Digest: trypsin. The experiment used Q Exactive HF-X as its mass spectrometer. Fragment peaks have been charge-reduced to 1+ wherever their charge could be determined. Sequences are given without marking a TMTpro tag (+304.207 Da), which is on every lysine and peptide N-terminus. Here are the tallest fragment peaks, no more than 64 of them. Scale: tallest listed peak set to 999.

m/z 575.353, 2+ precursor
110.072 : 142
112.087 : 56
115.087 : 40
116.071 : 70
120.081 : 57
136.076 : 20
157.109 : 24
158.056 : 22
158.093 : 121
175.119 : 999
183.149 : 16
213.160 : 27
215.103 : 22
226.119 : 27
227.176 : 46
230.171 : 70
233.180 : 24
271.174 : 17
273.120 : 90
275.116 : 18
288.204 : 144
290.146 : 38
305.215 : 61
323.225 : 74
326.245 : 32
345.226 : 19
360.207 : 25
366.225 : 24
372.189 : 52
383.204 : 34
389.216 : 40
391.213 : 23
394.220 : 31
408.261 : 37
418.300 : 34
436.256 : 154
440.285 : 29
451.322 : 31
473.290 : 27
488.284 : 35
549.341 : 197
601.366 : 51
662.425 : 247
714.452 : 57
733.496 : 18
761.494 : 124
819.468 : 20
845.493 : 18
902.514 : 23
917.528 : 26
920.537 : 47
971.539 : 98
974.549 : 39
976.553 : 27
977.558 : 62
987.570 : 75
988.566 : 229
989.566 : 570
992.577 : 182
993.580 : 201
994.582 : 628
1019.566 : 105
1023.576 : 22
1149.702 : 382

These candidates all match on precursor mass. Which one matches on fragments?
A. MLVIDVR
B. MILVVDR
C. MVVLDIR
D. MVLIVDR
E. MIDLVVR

Which one? B, MILVVDR. b and y ions matched: 7 for A, 10 for B, 4 for C, 6 for D and 5 for E.

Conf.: 99%
Marked peaks: 112.087 immonium R-NH3, 157.109 y1-H2O, 158.093 y1-NH3, 175.119 y1, 273.120 y2-NH3, 290.146 y2, 305.215 cleaved tag, 326.245 int(ILV), 372.189 y3-NH3, 389.216 y3, 408.261 a1, 436.256 b1, 488.284 y4, 549.341 b2, 601.366 y5, 662.425 b3, 714.452 y6, 733.496 a4, 761.494 b4, 1149.702 parent